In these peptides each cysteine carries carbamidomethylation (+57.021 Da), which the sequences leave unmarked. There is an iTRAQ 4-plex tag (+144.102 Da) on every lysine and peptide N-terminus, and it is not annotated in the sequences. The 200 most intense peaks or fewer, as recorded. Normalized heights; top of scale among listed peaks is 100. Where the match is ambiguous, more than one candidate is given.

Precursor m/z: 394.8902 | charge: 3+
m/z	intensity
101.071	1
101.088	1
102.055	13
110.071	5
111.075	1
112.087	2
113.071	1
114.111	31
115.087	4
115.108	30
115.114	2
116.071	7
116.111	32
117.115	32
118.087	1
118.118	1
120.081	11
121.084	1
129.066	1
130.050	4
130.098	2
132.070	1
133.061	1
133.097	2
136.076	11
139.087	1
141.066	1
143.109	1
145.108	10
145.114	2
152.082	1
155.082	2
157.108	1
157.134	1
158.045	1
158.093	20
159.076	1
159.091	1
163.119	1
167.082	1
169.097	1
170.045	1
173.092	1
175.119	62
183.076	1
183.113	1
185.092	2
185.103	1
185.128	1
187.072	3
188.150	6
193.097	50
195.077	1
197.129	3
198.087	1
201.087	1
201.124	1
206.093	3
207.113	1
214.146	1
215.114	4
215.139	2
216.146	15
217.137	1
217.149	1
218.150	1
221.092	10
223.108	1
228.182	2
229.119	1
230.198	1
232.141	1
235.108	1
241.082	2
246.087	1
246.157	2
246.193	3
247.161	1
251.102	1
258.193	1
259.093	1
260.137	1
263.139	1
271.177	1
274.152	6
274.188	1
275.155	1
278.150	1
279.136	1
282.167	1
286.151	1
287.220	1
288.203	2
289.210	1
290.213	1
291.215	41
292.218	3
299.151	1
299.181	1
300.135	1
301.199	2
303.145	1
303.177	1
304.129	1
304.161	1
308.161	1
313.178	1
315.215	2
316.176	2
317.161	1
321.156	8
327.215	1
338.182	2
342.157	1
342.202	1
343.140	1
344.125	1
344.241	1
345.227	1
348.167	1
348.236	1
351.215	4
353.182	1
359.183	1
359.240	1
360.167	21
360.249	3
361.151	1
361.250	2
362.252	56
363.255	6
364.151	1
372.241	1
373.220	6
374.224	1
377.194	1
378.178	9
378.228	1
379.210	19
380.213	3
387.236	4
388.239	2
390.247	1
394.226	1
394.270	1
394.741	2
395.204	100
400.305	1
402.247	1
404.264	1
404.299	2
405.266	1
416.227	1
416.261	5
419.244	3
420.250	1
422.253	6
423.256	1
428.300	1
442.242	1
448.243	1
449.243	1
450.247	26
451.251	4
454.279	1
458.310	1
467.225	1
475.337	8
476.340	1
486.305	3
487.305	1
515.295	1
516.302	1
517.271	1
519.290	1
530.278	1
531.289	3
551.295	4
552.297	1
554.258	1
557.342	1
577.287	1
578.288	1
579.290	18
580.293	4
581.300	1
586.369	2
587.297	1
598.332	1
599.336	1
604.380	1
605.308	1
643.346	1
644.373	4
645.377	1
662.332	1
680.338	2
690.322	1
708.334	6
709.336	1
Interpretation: AYAEELAK
Probability correct: 99%
Also possible: none found
Modifications: only the fixed ones; Elemental formula: C48[13C]6H87N11[15N]2O16; Theoretical neutral mass: 1181.6536 Da; Precursor error: -4.1 ppm; Cleavages seen: 7 of 7; Order taken from the database: none
Peak annotations: 362.252 (y2), 291.215 (y1), 117.115 (reporter ion), 116.111 (reporter ion), 114.111 (reporter ion), 115.108 (reporter ion), 450.247 (b3), 379.210 (b2), 579.290 (b4), 216.146 (b1), 102.055 (imm E), 136.076 (imm Y), 145.108 (whole tag), 475.337 (y3), 422.253 (a3), 363.255 (y2 isotope), 188.150 (a1), 708.334 (b5), 351.215 (a2), 451.251 (b3 isotope), 551.295 (a4), 580.293 (b4 isotope), 292.218 (y1 isotope), 380.213 (b2 isotope), 586.369 (y4-H2O), 115.114 (reporter ion), 680.338 (a5), 709.336 (b5 isotope), 476.340 (y3 isotope), 604.380 (y4), 118.118 (reporter ion isotope), 423.256 (a3 isotope), 690.322 (b5-H2O), 274.188 (y1-NH3), 217.149 (b1 isotope), 364.151 (internal YAE), 458.310 (y3-NH3), 344.241 (y2-H2O), 552.297 (a4 isotope), 581.300 (b4 2nd isotope), 345.227 (y2-NH3)

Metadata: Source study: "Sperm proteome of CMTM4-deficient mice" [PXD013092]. The sample originates from Mus musculus. The sample: material: sperm; itraq mix: Cmtm4 knockout and wild type. Enzymatic digestion was performed using trypsin. The peptides were measured on Q Exactive.